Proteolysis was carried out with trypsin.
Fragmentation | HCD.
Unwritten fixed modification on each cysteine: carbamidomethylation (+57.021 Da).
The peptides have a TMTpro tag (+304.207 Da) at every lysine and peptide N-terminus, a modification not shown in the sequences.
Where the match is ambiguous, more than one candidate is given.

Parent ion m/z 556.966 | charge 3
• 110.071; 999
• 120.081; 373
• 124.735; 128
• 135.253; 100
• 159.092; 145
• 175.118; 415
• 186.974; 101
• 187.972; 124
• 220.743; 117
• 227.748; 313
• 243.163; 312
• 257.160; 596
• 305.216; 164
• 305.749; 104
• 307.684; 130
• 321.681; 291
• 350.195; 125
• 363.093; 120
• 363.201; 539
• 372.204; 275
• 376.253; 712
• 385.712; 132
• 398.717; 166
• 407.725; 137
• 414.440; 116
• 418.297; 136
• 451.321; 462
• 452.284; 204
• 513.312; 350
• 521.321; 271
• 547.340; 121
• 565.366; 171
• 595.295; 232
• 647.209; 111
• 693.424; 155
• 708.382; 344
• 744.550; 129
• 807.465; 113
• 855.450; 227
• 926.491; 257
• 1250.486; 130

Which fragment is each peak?
110.07,Imm-H
120.08,Imm-F
159.09,Imm-W
175.12,y1
257.16,b2^2+
305.22,intact tag
321.68,b3^2+
363.20,b4-H2O^2+
372.20,b4^2+
376.25,b1
398.72,b5-H2O^2+
407.73,b5^2+
513.31,b2
595.30,y4
708.38,y5
855.45,y6
926.49,y7

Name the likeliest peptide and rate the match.
1. AHETAFLSWFR, probability 0.99

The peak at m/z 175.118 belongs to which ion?
The signal at m/z 175.118 is annotated y1: the last residue (R), charge 1+.

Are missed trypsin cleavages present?
Missed sites: 0.